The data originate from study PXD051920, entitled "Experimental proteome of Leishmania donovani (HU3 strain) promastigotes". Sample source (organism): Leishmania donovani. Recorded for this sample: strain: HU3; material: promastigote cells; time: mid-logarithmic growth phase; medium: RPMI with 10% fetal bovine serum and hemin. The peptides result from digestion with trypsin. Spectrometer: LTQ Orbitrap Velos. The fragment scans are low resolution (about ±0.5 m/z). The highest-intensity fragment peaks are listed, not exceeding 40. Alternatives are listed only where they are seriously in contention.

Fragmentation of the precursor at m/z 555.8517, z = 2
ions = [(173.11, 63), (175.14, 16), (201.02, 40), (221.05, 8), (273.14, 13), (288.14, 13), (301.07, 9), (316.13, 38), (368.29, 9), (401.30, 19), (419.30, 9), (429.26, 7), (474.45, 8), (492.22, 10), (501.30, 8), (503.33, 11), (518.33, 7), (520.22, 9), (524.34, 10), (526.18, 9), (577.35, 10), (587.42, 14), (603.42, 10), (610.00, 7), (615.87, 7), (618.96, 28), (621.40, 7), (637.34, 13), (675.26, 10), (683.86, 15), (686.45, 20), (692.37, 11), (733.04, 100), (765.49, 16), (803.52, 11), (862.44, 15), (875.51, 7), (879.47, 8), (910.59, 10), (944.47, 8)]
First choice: SISHVIITLK, probability 99%
Modifications: none | Molecular formula: C51H91N13O14 | Monoisotopic mass: 1109.6808 Da | Intensity explained: 32% | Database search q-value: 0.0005
Assignments: 173.11 [a2], 201.02 [b2], 686.45 [y6], 587.42 [y5], 637.34 [b6], 288.14 [b3], 503.33 [y9-H2O 2+], 524.34 [b5], 910.59 [y8], 474.45 [y4]